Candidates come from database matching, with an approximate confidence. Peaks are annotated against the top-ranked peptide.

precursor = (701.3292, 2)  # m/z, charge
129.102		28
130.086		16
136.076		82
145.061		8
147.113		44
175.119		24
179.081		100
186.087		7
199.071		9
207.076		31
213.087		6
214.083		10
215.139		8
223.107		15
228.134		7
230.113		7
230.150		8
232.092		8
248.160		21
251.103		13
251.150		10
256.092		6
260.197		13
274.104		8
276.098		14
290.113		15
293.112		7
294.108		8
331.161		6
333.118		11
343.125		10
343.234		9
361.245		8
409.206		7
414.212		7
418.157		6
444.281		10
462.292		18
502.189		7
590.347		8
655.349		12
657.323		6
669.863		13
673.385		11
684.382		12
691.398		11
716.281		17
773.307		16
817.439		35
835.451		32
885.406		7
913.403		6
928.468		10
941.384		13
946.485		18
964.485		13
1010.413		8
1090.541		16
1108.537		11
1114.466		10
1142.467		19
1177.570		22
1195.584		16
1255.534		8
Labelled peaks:
m/z 129.102: y1-H2O
m/z 130.086: y1-NH3
m/z 136.076: immonium Y
m/z 145.061: internal SG
m/z 147.113: y1
m/z 179.081: a1
m/z 207.076: b1
m/z 214.083: internal SGS-H2O
m/z 215.139: internal TL
m/z 230.113: internal TQ
m/z 230.150: y2-H2O
m/z 232.092: internal SGS
m/z 248.160: y2
m/z 256.092: internal GSE-H2O
m/z 274.104: internal GSE
m/z 276.098: b2-H2O
m/z 294.108: b2
m/z 331.161: internal TQT
m/z 333.118: b3-H2O
m/z 343.234: y3-H2O
m/z 361.245: y3
m/z 444.281: y4-H2O
m/z 462.292: y4
m/z 590.347: y5
m/z 673.385: y6-H2O
m/z 691.398: y6
m/z 817.439: y8-H2O
m/z 835.451: y8
m/z 946.485: y9-H2O
m/z 964.485: y9
m/z 1090.541: y11-H2O
m/z 1108.537: y11
m/z 1177.570: y12-H2O
m/z 1195.584: y12
m/z 1255.534: b12
Possible peptides:
1. (+43.01)-YSGSEGSTQTLTK (prob. 0.99)
Error: +1.4 ppm
Share of listed intensity explained: 68%
Protein match: Protein S100-P (S100P, P25815)
Protein positions: 18-30
Organism: Homo sapiens

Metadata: The sample is from Homo sapiens. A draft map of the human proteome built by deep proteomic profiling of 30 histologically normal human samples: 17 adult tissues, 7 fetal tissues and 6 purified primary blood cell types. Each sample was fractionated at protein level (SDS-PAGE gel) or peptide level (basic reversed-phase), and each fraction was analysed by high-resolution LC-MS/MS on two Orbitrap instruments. Sample conditions: clinical group: histologically normal; time: fetal; material: placenta; extract: basic reversed-phase peptide fractionation; method: basic reversed-phase fractionation, LTQ Orbitrap Elite; fraction: 06. Digestion enzyme: trypsin. Fragmentation method: HCD.